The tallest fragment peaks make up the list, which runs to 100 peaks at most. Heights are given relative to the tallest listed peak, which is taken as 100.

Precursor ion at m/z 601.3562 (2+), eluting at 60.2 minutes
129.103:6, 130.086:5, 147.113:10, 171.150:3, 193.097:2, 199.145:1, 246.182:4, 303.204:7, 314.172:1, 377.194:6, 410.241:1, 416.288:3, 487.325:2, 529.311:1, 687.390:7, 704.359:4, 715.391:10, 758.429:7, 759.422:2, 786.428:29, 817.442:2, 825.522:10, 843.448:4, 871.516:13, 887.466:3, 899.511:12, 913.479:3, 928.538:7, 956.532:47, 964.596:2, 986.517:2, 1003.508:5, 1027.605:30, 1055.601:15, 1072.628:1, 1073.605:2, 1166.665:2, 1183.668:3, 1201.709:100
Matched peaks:
y1-18	129.103
y1-17	130.086
y1	147.113
a2	193.097
y2	246.182
y3	303.204
b3	377.194
internal PGAIA	410.241
y4	416.288
y5	487.325
b7	715.391
a8	758.429
b8	786.428
y9	825.522
a9	871.516
b9	899.511
a10	928.538
b10	956.532
y10-17	964.596
a11	1027.605
b11	1055.601
parent	1201.709
Putative peptide: GYRPGAIALGVK
ID confidence: secure
PTMs: none
Calculated mass: 1200.6979 Da
Error: -0.0 ppm
Explained intensity: 87%
Bonds covered: 6 of 11
Measured neutral mass: 1200.698 Da
Probably co-isolated: VVDALGNTIDGK (2+), giving b2 199.145, b3 314.172, y7 704.359, y8 817.442, y10 1003.508

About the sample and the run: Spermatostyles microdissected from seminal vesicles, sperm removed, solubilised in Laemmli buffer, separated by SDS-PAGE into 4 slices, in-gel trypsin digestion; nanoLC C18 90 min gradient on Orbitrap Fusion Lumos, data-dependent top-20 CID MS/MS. Sample details: organism: Cuerna striata; material: spermatostyles (pooled from several males); extract: SDS-PAGE gel slice, in-gel tryptic digest; fraction: gel slice 2. Digestion protease: trypsin. Instrument | Orbitrap Fusion Lumos.